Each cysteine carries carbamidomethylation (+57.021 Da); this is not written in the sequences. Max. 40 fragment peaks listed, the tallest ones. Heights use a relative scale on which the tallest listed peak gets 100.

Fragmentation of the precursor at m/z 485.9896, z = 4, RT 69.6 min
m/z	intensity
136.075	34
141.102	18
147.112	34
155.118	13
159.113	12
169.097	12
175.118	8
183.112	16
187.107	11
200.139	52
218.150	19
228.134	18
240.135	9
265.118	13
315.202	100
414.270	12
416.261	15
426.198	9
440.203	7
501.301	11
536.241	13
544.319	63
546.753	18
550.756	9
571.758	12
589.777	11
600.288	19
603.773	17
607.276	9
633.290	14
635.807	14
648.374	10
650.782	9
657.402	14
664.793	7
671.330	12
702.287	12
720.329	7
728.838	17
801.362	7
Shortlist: unassigned
Precursor neutral mass: 1939.929 Da

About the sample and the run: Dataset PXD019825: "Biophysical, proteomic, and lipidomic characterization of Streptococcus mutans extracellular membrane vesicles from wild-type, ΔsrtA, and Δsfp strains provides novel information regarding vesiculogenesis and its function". The sample was obtained from Streptococcus mutans serotype C. Recorded for this sample: material: cytoplasmic membrane; medium: Terleckyj defined medium; genotype: wild type. Peptides were produced with trypsin as the protease. The instrument used was Q Exactive HF.